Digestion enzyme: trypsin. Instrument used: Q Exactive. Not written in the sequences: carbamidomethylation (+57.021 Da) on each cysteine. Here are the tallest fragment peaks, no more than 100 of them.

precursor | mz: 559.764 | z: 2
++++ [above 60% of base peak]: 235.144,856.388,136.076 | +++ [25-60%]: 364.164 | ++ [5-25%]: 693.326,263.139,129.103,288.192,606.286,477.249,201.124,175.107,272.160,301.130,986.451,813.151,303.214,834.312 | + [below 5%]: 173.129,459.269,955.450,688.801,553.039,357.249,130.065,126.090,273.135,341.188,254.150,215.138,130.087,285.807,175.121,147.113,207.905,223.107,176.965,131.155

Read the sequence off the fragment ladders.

A neutral mass of 1117.513 Da follows from the precursor at m/z 559.764 with charge 2+.

Reading the y ions from the C-terminus, with water plus a proton (19.018) as the start:
y1 147.113: +128.095 = K
y3 364.164: +217.051 = a gap that fits C(+57.02) + G (order open)
y4 477.249: +113.085 = L/I
y5 606.286: +129.037 = E
y6 693.326: +87.040 = S
y7 856.388: +163.062 = Y
y8 955.450: +99.062 = V
Going from the last y ion to the whole peptide (MH+): 163.07 = Y

Together the steps give YVYSEL<217.051>K, with each open stretch written as its mass. Mass does not tell L from I, so L stands for either.

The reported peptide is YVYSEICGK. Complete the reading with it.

C[Carbamidomethyl]G accounts for the 217.051 gap (calc. 217.052).
Total: 1117.511 Da calculated, 1117.513 Da from the precursor.

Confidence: high
Labelled peaks: 129.103 -> y1-18; 130.087 -> y1-17; 136.076 -> imm Y; 147.113 -> y1; 235.144 -> a2; 263.139 -> b2; 364.164 -> y3; 477.249 -> y4; 606.286 -> y5; 693.326 -> y6; 856.388 -> y7; 955.450 -> y8